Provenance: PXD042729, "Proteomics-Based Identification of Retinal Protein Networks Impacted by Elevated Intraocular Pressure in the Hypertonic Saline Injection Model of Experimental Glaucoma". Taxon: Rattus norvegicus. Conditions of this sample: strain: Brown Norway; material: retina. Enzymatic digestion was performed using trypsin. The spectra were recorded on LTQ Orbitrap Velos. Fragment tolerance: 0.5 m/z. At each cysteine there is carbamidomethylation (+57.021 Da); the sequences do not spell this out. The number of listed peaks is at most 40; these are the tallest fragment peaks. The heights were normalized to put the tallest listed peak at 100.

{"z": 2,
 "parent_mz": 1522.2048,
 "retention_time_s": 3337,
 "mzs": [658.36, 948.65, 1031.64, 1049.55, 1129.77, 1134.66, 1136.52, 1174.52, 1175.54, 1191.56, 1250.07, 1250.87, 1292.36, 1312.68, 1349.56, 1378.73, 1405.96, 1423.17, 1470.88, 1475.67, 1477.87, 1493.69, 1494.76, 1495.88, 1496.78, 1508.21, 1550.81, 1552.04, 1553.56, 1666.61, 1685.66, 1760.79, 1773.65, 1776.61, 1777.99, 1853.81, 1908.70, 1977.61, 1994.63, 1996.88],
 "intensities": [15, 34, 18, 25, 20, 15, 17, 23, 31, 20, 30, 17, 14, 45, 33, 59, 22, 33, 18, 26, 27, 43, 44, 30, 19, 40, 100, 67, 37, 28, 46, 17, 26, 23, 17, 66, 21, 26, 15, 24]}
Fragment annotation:
  948.65 y7+
  1191.56 y9+ +QD
  1550.81 y12+ +PFD
  1994.63 y16+
  1049.55 b9+
  1136.52 b10+ +S
  1378.73 b12+ +IE
  1493.69 b13+ +D
  1292.36 b22++
  1174.52 y9-NH3+
  1031.64 b9-H2O+
  1475.67 b13-H2O+
  1494.76 b13+ isotope
Match: SFIKDYPVVSIEDPFDQDDWDAWQK
Conf.: good, 90%
Not ruled out: none close
Precursor error: +0.9 ppm
Precursor neutral mass: 3042.395 Da
Stretches of unproven order: S1-V9, I11-E12, P14-D16, Q17-D18, D19-A22, W23-K25